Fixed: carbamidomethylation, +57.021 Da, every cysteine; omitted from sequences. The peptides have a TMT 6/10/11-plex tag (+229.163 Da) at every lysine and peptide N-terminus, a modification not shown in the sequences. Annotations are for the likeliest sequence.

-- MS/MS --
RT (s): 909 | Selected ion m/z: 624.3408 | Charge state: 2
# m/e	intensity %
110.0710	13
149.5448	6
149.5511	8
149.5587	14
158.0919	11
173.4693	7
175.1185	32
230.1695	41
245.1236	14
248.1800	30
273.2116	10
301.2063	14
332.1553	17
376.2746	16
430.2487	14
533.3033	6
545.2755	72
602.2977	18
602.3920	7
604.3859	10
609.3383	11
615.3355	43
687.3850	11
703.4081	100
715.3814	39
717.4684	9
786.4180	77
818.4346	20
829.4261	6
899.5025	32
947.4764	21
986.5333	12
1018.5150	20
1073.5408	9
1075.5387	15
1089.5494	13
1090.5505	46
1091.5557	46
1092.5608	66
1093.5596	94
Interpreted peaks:
y1-NH3 158.0919
y1 175.1185
tag ion 230.1695
y2-NH3 245.1236
a1 273.2116
b1 301.2063
y3-NH3 332.1553
b2 430.2487
y5 533.3033
b3 545.2755
b4 602.2977
parent-H2O 2+ 615.3355
a5 687.3850
y7 703.4081
b5 715.3814
b6 786.4180
y8 818.4346
b7 899.5025
y9 947.4764
b8 986.5333
Top candidate: AEDGLALSSR (high)
Theoretical neutral mass: 1246.6720 Da
Error: -4.0 ppm
Explained intensity: 58%
Bonds covered: 9 of 9
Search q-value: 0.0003
Protein match: Pantoate--beta-alanine ligase (CTHT_0031170, G0S4J3)
Protein positions: 220-229
Taxon: Chaetomium thermophilum
Neutral mass: 1246.667 Da
Stretches of unproven order: none

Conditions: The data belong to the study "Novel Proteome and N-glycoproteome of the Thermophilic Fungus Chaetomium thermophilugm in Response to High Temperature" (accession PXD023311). Biological source: Thermochaetoides thermophila. Sample conditions: strain: CGMCC 3.17990; material: mycelium; medium: CCM medium; time: 3 days growth; temperature: 30, 50 and 55 °C mixed in one TMT set; fraction: 7. The peptides come from proteins digested with trypsin. Measured on Q Exactive Plus (HCD).